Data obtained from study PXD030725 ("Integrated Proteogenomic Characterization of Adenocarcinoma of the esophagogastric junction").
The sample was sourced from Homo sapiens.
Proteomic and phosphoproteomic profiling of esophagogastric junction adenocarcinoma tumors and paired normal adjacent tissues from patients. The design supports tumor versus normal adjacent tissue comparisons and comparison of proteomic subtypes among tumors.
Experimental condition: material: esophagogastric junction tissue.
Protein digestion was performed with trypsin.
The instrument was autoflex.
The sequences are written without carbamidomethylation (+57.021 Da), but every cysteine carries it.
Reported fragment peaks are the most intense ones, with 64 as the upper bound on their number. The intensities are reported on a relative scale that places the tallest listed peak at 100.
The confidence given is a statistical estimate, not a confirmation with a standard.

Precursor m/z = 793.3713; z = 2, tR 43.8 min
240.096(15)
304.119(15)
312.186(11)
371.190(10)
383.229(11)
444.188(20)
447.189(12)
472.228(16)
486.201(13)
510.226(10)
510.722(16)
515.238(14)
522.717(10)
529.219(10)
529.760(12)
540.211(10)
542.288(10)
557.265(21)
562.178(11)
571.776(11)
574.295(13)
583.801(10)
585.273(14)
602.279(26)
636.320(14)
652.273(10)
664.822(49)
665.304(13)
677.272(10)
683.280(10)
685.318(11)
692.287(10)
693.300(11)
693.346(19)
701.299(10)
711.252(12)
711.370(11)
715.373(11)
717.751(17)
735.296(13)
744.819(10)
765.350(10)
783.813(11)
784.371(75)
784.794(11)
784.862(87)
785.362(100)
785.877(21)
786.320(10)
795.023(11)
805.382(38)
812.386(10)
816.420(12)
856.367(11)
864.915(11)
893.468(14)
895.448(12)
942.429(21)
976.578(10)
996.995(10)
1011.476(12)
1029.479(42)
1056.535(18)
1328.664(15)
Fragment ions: b2-H2O 240.096, b3 444.188, y8 2+ 515.238, b4 557.265, y9 2+ 571.776, y10 2+ 664.822, y5 692.287, precursor-H2O 2+ 784.371, precursor-NH3 2+ 784.862, precursor-NH3 2+ iso1 785.362, y6 805.382, y7 942.429, y8-H2O 1011.476, y8 1029.479, y10 1328.664
Ranking:
1) QEWISHIEECVR | 0.90
Mods: only the fixed ones
Formula: C68H104N20O22S
Calculated mass: 1584.7355 Da
Precursor mass error: -4.7 ppm
Order not shown by the fragments: Q1-E2, E8-R12